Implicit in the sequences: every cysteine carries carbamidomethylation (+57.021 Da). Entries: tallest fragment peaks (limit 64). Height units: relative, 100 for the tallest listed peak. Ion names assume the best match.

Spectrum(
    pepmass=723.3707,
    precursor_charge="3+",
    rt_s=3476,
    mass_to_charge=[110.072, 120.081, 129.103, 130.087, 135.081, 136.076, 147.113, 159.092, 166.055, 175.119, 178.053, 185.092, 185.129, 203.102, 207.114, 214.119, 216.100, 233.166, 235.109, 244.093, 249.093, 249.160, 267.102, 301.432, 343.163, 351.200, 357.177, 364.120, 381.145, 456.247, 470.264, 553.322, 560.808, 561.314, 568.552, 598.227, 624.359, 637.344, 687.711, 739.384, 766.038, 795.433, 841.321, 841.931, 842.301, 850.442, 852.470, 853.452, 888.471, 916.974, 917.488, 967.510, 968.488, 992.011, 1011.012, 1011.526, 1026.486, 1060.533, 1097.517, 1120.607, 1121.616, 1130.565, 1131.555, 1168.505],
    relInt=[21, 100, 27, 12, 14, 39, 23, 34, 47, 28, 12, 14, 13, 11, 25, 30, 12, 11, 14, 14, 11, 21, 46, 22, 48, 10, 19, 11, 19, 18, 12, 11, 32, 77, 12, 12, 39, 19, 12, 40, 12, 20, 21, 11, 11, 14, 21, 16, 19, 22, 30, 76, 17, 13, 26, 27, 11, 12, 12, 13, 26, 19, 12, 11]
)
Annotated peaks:
* 175.119 = y1+
* 553.322 = y5+
* 624.359 = y6+
* 739.384 = y7+
* 852.470 = y8+
* 795.433 = y14++
* 888.471 = y16++
* 916.974 = y17++
* 967.510 = y18++
* 1011.012 = y19++
* 235.109 = b2+
* 1130.565 = b11+
* 207.114 = a2+
* 216.100 = int. TGG
* 244.093 = int. GGE
* 357.177 = int. IDAG
* 110.072 = imm. H
* 120.081 = imm. F
* 159.092 = imm. W
Top candidate: FSTGGENRPAIWIDAGIHAR [high]
Molecular formula: C96H146N30O28
Theoretical neutral mass: 2167.0923 Da
Mass error: -0.9 ppm
Bond coverage: 11 of 19
Protein match: Carboxypeptidase A4 (cpa4, Q6GMH9)
Residues: 160-179
Taxon: Danio rerio
Neutral mass: 2167.090 Da
Order not shown by the fragments: G5-E6, N7-I11, G16-A19

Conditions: Taxon: Danio rerio. Experimental condition: material: gastrointestinal tract. Proteolytic enzyme: trypsin. Instrument: Q Exactive HF, HCD.